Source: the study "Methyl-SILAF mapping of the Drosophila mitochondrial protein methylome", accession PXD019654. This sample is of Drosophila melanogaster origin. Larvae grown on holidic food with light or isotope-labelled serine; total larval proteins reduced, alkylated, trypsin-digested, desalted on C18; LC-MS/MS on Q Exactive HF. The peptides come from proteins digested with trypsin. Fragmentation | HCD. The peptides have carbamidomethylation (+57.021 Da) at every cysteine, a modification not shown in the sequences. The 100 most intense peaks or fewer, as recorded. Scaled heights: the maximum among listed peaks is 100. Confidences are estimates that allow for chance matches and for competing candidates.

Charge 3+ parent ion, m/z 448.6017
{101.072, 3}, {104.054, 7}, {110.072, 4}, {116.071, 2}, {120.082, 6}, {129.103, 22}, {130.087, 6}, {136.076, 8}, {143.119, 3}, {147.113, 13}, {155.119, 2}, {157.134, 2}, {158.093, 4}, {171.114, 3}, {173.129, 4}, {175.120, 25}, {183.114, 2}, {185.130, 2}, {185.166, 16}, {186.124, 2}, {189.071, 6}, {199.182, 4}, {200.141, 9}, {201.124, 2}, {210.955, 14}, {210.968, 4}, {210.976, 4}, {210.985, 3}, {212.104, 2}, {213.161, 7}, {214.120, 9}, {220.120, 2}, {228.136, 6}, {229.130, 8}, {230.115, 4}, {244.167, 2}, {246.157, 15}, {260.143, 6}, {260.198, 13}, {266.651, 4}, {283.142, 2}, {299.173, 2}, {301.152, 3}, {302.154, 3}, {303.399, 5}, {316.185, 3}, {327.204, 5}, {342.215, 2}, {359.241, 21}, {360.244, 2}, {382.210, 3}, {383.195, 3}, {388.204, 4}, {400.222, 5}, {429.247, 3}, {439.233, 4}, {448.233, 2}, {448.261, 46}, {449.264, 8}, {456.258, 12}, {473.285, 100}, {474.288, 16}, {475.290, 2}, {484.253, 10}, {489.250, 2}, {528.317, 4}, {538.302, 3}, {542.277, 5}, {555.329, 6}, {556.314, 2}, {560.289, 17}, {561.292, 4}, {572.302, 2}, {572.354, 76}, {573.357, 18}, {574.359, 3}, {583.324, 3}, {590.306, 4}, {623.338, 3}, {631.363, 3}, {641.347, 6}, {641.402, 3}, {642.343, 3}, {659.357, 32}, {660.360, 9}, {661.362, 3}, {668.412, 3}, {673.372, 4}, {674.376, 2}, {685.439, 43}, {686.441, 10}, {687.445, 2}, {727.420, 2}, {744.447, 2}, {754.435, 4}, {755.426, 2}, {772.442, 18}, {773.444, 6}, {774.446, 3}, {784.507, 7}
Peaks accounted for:
| m/z | ion |
|---|---|
| 175.120 | y1 +R |
| 246.157 | y2 +A |
| 359.241 | y3 +I |
| 473.285 | y4 +N |
| 572.354 | y5 +V |
| 685.439 | y6 +L |
| 784.507 | y7 +V |
| 260.143 | b2 +MK |
| 388.204 | b3 +Q |
| 489.250 | b4 +T |
| 560.289 | b5 +A |
| 659.357 | b6 +V |
| 772.442 | b7 +L |
| 158.093 | y1-NH3 |
| 229.130 | y2-NH3 |
| 342.215 | y3-NH3 |
| 456.258 | y4-NH3 |
| 555.329 | y5-NH3 |
| 668.412 | y6-NH3 |
| 542.277 | b5-H2O |
| 641.347 | b6-H2O |
| 754.435 | b7-H2O |
| 631.363 | a6 |
| 744.447 | a7 |
| 143.119 | internal AV-CO |
| 157.134 | internal IA-CO |
| 171.114 | internal AV |
| 185.130 | internal IA |
| 185.166 | internal VL-CO |
| 186.124 | internal VN-CO |
| 200.141 | internal NI-CO |
| 212.104 | internal QT-H2O |
| 213.161 | internal VL |
| 214.120 | internal VN |
| 228.136 | internal NI |
| 230.115 | internal QT |
| 283.142 | internal QTA-H2O |
| 299.173 | internal NIA |
| 301.152 | internal QTA |
| 327.204 | internal LVN |
| 400.222 | internal QTAV |
| 429.247 | internal KQTA |
| 101.072 | immonium Q |
| 104.054 | immonium M |
| 360.244 | y3 13C |
| 474.288 | y4 13C |
| 475.290 | y4 13C2 |
| 561.292 | b5 13C |
| 573.357 | y5 13C |
| 574.359 | y5 13C2 |
| 660.360 | b6 13C |
| 661.362 | b6 13C2 |
| 686.441 | y6 13C |
| 687.445 | y6 13C2 |
| 773.444 | b7 13C |
| 774.446 | b7 13C2 |
Assignment: MKQTAVLVNIAR (98%)
Modified residues: none; Formula: C58H106N18O16S; Calculated mass: 1342.7755 Da; Precursor error: +5.8 ppm; Intensity explained: 70%; Bond coverage: 10 of 11; Neutral mass: 1342.783 Da